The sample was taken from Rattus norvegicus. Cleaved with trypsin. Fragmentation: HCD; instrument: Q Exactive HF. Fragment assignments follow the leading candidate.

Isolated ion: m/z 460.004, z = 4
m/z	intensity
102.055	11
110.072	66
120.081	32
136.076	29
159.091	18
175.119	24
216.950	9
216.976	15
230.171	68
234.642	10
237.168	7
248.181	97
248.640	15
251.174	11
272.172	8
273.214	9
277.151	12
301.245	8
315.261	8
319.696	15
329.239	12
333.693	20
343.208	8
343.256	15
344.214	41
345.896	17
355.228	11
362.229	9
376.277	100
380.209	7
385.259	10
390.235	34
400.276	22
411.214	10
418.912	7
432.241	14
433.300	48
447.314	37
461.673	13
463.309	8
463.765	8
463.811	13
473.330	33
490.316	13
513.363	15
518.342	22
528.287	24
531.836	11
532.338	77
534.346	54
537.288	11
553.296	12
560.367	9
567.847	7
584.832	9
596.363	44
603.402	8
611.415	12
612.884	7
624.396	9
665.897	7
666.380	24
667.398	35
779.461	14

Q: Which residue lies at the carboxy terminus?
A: Lysine, K.

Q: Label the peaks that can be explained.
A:
376.277,y1 +K[TMT6plex]
447.314,y2 +A
534.346,y3 +S
248.640,b2^2 +[TMT6plex]-EH
553.296,b3 +G
277.151,b3^2
666.380,b4 +L
333.693,b4^2
779.461,b5 +I
390.235,b5^2
463.765,b6^2 +F
537.288,b7^2 +M[Oxidation]
528.287,b7-18^2
102.055,Imm-E
110.072,Imm-H
120.081,Imm-F
230.171,cleaved tag

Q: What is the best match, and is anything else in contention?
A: [TMT6plex]-EHGLIFM[Oxidation]ETSAK[TMT6plex] [99%]

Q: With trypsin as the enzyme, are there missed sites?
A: Missed sites: 0.

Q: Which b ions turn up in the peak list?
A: b2, b3, b4, b5, b6 and b7.